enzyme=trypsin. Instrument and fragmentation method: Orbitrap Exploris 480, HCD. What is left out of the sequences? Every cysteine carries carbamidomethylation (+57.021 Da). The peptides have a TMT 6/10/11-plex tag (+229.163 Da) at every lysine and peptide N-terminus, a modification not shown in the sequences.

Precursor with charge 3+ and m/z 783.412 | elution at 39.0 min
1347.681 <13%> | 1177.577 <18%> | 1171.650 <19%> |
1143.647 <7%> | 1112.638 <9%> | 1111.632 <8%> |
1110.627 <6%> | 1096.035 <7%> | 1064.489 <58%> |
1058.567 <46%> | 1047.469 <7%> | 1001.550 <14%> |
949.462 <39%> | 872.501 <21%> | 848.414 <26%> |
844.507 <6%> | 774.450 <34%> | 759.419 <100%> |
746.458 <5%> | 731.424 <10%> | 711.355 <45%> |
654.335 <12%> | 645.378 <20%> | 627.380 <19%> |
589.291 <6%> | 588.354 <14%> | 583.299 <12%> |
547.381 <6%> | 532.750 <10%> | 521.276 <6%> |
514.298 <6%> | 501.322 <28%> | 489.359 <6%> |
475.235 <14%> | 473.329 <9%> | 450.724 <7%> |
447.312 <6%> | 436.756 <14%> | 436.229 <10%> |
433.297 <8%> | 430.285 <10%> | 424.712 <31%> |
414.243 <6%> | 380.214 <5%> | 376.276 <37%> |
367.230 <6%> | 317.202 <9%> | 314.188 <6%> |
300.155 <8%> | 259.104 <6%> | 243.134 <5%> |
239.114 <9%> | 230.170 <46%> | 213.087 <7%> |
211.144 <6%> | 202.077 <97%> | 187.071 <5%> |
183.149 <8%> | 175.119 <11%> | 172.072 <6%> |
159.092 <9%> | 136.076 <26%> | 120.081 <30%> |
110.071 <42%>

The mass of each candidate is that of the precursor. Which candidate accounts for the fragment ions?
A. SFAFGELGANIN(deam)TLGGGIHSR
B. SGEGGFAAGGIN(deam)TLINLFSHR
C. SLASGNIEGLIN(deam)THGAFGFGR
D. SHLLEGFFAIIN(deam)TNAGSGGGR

Answer C: SLASGNIEGLIN(deam)THGAFGFGR. Matched ions (b and y): 2 for A, 2 for B, 24 for C and 2 for D.

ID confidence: firm, 99%
Ions assigned:
175.119  y1
436.229  y4
583.299  y5
654.335  y6
711.355  y7
848.414  y8
424.712  y8++
949.462  y9
475.235  y9++
1064.489  y10
532.750  y10++
1177.577  y11
589.291  y11++
1347.681  y13
317.202  b1
430.285  b2
501.322  b3
588.354  b4
645.378  b5
759.419  b6
872.501  b7
1001.550  b8
1058.567  b9
1171.650  b10
1047.469  y10-NH3
473.329  a3
731.424  a6
844.507  a7
172.072  int GN
187.071  int EG
239.114  int TH
243.134  int IE
259.104  int SGN
300.155  int IEG
110.071  imm H
120.081  imm F
230.170  whole tag